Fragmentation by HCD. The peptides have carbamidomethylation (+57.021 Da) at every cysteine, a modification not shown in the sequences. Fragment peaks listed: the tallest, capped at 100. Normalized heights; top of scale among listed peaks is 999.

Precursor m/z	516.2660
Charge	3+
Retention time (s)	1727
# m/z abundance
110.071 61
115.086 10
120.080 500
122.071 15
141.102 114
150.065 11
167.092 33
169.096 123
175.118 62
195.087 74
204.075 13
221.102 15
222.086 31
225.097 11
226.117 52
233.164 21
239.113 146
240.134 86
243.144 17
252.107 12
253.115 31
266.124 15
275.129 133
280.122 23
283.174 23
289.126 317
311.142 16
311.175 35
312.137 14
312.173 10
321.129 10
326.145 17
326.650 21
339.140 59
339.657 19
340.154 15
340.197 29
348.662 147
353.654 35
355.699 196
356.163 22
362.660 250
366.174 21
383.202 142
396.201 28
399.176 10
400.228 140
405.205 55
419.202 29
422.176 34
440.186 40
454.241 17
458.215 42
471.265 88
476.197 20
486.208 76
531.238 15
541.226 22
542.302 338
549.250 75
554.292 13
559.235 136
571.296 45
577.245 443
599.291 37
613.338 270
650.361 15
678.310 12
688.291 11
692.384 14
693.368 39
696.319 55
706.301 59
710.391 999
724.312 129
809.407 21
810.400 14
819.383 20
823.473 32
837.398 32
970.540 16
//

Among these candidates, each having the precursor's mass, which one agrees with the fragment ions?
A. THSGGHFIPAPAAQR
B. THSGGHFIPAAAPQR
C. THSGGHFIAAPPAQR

It is B, THSGGHFIPAAAPQR. Matching b and y ions: 16 for A, 18 for B and 15 for C.

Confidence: 99%
Labelled peaks: 175.12 -> y1, 400.23 -> y3, 471.27 -> y4, 542.30 -> y5, 613.34 -> y6, 710.39 -> y7, 355.70 -> y7++, 823.47 -> y8, 970.54 -> y9, 239.11 -> b2, 326.15 -> b3, 440.19 -> b5, 577.25 -> b6, 289.13 -> b6++, 724.31 -> b7, 362.66 -> b7++, 837.40 -> b8, 419.20 -> b8++, 383.20 -> y3-NH3, 454.24 -> y4-NH3, 693.37 -> y7-NH3, 221.10 -> b2-H2O, 422.18 -> b5-H2O, 559.24 -> b6-H2O, 280.12 -> b6-H2O++, 706.30 -> b7-H2O, 353.65 -> b7-H2O++, 819.38 -> b8-H2O, 549.25 -> a6, 696.32 -> a7, 141.10 -> int. PA-CO, 167.09 -> int. GH-CO, 169.10 -> int. PA, 195.09 -> int. GH, 225.10 -> int. HS, 226.12 -> int. PQ, 240.13 -> int. PAA, 252.11 -> int. GGH, 339.14 -> int. HSGG, 399.18 -> int. GGHF, 110.07 -> H immonium, 120.08 -> F immonium